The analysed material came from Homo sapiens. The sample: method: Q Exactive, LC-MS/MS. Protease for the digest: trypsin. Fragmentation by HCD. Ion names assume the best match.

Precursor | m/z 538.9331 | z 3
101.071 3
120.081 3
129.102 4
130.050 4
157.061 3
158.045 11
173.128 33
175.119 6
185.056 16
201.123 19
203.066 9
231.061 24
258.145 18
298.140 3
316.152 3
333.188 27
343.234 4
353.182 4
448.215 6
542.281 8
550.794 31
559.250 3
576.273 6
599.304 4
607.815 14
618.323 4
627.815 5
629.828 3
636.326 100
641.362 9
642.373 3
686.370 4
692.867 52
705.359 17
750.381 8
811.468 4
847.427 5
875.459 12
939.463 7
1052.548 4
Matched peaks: [(175.119, "y1"), (333.188, "y3"), (448.215, "y4"), (576.273, "y5"), (847.427, "y8"), (550.794, "y10²⁺"), (607.815, "y11²⁺"), (636.326, "y12²⁺"), (692.867, "y13²⁺"), (750.381, "y14²⁺"), (231.061, "b2"), (559.250, "y5-NH3"), (542.281, "y10-NH3²⁺"), (599.304, "y11-NH3²⁺"), (627.815, "y12-NH3²⁺"), (203.066, "a2"), (316.152, "a3"), (101.071, "imm Q")]
Best candidate: N(deam)DLGNPRGTLQDGTR, probability 99%
Calculated monoisotopic mass: 1613.7758 Da | Precursor mass error: +1.1 ppm | Explained intensity: 63% | Bond coverage: 10 of 14 | Neutral mass: 1613.777 Da | Order not shown by the fragments: P6-R7, G8-L10, G13-T14